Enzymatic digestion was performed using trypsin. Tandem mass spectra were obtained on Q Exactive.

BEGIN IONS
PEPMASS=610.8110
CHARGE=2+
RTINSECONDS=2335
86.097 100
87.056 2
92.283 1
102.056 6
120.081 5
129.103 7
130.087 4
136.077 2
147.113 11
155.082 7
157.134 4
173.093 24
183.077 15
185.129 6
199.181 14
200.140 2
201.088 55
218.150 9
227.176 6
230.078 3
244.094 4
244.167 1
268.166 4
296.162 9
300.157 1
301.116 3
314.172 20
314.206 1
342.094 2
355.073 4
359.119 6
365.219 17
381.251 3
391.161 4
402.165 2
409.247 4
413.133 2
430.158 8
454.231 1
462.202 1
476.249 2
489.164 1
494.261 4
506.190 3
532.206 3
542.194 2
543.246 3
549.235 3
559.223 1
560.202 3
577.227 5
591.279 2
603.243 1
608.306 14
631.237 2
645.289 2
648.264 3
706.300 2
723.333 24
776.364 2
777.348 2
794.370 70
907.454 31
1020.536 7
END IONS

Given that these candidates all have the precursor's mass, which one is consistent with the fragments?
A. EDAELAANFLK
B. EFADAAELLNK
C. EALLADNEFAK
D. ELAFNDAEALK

Answer: C

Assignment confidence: 99%
Peak labels: y1 = 147.113; y2 = 218.150; y3 = 365.219; y4 = 494.261; y5 = 608.306; y6 = 723.333; y7 = 794.370; y8 = 907.454; y8^2 = 454.231; y9 = 1020.536; b2 = 201.088; b3 = 314.172; y1-18 = 129.103; y1-17 = 130.087; y2-18 = 200.140; y4-18 = 476.249; y5-17 = 591.279; y6-17 = 706.300; y7-18 = 776.364; y7-17 = 777.348; b2-18 = 183.077; b3-18 = 296.162; b4-18 = 409.247; a1 = 102.056; a2 = 173.093; int(AL-28) = 157.134; int(AL) = 185.129; int(LL-28) = 199.181; int(LL) = 227.176; int(DN) = 230.078; int(NE) = 244.094; int(LAD) = 300.157; int(ADN) = 301.116; int(DNE) = 359.119; int(NEF) = 391.161; int(ADNE) = 430.158; int(NEFA) = 462.202; int(DNEF) = 506.190; imm L/I = 86.097; imm N = 87.056; imm F = 120.081